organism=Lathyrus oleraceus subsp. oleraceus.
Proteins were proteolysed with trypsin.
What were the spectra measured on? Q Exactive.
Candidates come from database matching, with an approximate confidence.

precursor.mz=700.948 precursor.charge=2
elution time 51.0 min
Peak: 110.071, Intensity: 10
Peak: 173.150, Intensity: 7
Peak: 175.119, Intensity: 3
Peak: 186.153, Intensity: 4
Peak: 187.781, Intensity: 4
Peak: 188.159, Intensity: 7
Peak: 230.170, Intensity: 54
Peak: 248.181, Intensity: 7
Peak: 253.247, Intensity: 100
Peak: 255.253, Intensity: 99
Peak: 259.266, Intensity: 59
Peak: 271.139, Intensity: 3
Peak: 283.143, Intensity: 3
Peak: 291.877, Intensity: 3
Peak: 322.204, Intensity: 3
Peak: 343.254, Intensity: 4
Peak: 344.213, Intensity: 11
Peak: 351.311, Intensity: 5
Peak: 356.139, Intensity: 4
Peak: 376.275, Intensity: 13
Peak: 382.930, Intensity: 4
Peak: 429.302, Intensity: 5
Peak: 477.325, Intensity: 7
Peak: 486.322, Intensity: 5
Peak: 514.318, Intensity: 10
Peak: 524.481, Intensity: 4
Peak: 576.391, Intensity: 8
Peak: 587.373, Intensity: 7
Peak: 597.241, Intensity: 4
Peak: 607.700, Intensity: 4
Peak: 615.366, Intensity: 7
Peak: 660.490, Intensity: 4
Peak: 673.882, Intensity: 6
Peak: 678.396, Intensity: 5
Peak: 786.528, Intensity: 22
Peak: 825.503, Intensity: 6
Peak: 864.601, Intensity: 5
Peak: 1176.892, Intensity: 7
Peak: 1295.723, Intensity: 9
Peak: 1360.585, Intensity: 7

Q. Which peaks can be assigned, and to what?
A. 376.275 is y_1 +K[+229.1629], 477.325 is y_2 +T, 576.391 is y_3 +V, 786.528 is y_5 +PL, 344.213 is b_1 +[+229.1629]-N, 514.318 is b_3 +LG, 615.366 is b_4 +T, 825.503 is b_6 +PL, 429.302 is a_2, 486.322 is a_3, 587.373 is a_4, 230.170 is whole tag

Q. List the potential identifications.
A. [+229.1629]-NLGTPLVTK[+229.1629] (prob. 0.99)